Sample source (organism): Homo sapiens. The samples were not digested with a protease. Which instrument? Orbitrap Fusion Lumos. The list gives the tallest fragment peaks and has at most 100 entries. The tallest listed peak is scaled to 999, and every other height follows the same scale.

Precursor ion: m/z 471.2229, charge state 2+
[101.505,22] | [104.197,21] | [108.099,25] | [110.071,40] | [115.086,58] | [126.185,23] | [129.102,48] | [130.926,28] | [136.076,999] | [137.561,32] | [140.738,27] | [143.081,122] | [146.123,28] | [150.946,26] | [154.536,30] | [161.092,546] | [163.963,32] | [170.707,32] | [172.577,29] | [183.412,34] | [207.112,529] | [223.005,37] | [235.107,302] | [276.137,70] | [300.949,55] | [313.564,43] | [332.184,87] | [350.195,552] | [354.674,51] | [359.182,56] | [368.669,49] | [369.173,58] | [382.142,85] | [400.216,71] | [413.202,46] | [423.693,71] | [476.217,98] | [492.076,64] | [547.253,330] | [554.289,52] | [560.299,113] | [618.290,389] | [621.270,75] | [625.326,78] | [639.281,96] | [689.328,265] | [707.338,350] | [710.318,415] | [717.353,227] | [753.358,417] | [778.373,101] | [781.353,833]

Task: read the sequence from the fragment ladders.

Precursor neutral mass is 940.431 Da (m/z 471.2229, charge state 2+).

Starting from water plus a proton (19.018), the y series reads from the C-terminus:
y2 161.092: +142.074 = maybe A + A
y 560.299: +399.207 = a gap of unknown composition
y 707.338: +147.039 = M(+15.99)
y 778.373: +71.035 = A
Last y -> MH+ (whole peptide): 163.07 = Y

Beginning at a proton (1.007), read the b ions from the N-terminus:
b2 235.107: +234.100 = a gap that fits A + Y, or F + S, or H + P (order open)
b3 382.142: +147.035 = M(+15.99)
b5 639.281: +257.139 = a gap that fits E + K, or R + T (order open)
b6 710.318: +71.037 = A
b7 781.353: +71.035 = A
Between the last b ion and the whole peptide (MH+ - H2O): 142.07 = maybe A + A

Result: YAM(+15.99)(257.139 Da)AA(142.074 Da), incomplete where a mass is shown.

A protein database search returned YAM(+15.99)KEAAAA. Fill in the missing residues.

257.139 Da is KE, whose residues add up to 257.138.
142.074 Da is AA, whose residues add up to 142.074.
Total: 940.432 Da calculated, 940.431 Da from the precursor.

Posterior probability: 99%
Identified fragments:
immonium Y	136.076
y2-H2O+	143.081
y2+	161.092
a2+	207.112
b2+	235.107
int(M(+15.99)K)	276.137
b3+	382.142
int(KEAA)	400.216
int(AM(+15.99)KE)	476.217
y6+	560.299
b5-H2O+	621.270
b5+	639.281
y7-H2O+	689.328
y7+	707.338
b6+	710.318
b7-CH4SO+	717.353
a7+	753.358
y8+	778.373
b7+	781.353